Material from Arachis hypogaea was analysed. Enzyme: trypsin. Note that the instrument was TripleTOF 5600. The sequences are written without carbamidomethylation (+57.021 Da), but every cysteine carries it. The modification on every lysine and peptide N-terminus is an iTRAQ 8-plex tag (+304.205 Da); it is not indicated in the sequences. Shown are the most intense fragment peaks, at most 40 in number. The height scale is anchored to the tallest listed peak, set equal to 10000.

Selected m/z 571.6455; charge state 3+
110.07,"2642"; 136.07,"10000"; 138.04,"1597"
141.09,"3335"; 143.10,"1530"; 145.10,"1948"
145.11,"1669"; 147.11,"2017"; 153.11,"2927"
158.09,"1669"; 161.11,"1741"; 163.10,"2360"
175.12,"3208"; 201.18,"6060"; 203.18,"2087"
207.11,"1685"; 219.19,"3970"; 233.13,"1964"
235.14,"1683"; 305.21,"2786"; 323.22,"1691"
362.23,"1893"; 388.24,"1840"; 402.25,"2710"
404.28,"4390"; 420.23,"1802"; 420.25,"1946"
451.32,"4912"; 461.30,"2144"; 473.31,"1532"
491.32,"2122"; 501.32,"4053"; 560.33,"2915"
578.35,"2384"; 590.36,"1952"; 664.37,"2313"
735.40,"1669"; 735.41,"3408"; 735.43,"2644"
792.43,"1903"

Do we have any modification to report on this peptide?
No.

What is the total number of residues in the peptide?
13 residues long.

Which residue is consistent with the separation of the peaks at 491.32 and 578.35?
Between the peaks lies a gap of 87.03, matching serine (S), for which the residue mass is 87.03.

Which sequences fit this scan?
VSSVDGEAYVNIR (99%)

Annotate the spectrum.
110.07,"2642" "?"; 136.07,"10000" "Y immonium"; 138.04,"1597" "?"
141.09,"3335" "?"; 143.10,"1530" "?"; 145.10,"1948" "?"
145.11,"1669" "?"; 147.11,"2017" "?"; 153.11,"2927" "?"
158.09,"1669" "y1-NH3"; 161.11,"1741" "?"; 163.10,"2360" "?"
175.12,"3208" "y1"; 201.18,"6060" "?"; 203.18,"2087" "?"
207.11,"1685" "?"; 219.19,"3970" "?"; 233.13,"1964" "?"
235.14,"1683" "?"; 305.21,"2786" "intact tag"; 323.22,"1691" "?"
362.23,"1893" "?"; 388.24,"1840" "?"; 402.25,"2710" "y3"
404.28,"4390" "b1"; 420.23,"1802" "?"; 420.25,"1946" "?"
451.32,"4912" "?"; 461.30,"2144" "?"; 473.31,"1532" "b2-H2O"
491.32,"2122" "b2"; 501.32,"4053" "y4"; 560.33,"2915" "b3-H2O"
578.35,"2384" "b3"; 590.36,"1952" "?"; 664.37,"2313" "y5"
735.40,"1669" "?"; 735.41,"3408" "y6"; 735.43,"2644" "?"
792.43,"1903" "b5"

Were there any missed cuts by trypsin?
The peptide contains none.